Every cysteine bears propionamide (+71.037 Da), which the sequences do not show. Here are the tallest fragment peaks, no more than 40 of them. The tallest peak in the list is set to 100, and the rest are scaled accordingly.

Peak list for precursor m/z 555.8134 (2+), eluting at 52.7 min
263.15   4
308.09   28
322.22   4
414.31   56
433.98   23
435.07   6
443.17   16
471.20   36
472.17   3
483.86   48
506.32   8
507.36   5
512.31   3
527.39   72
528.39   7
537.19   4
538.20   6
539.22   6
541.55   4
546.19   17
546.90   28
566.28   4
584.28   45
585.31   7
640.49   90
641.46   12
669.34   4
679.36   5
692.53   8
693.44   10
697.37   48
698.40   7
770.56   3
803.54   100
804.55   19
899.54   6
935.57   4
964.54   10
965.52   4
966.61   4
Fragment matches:
414.31: y4
527.39: y5 +I
640.49: y6 +I
803.54: y7 +Y
966.61: y8 +Y
483.86: y8++
512.31: y9++ +G
308.09: b3 +SGY
471.20: b4 +Y
584.28: b5 +I
697.37: b6 +I
964.54: b9 +PGI
566.28: b5-H2O
679.36: b6-H2O
443.17: a4
669.34: a6
546.90: p-H2O++
472.17: b4 M+1
528.39: y5 M+1
585.31: b5 M+1
641.46: y6 M+1
698.40: b6 M+1
804.55: y7 M+1
965.52: b9 M+1
Peptide: SGYYIIPGIK, 99%
Mods: none | Chemical formula: C54H83N11O14 | Calculated mass: 1109.6121 Da | Precursor mass error: +0.1 ppm | Intensity explained: 85% | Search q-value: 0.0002 | Observed mass: 1109.612 Da | Residues the ladder does not order: P7-I9

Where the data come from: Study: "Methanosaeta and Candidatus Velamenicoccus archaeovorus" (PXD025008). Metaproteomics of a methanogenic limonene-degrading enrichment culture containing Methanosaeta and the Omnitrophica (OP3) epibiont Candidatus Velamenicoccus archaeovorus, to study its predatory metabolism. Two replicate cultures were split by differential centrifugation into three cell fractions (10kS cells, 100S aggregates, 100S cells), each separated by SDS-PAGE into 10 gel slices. Recorded for this sample: run type: fraction series; organism: Methanosaeta and Candidatus Velamenicoccus archaeovorus (enrichment culture); material: cells; medium: methanogenic medium with limonene as carbon source; extract: 10 000 S pellet (10kS cells); fraction: gel slice 04. The enzyme used for digestion was trypsin. Acquisition details: instrument LTQ Orbitrap Velos, fragmentation CID. Fragment masses are of low resolution, good to about 0.5 m/z.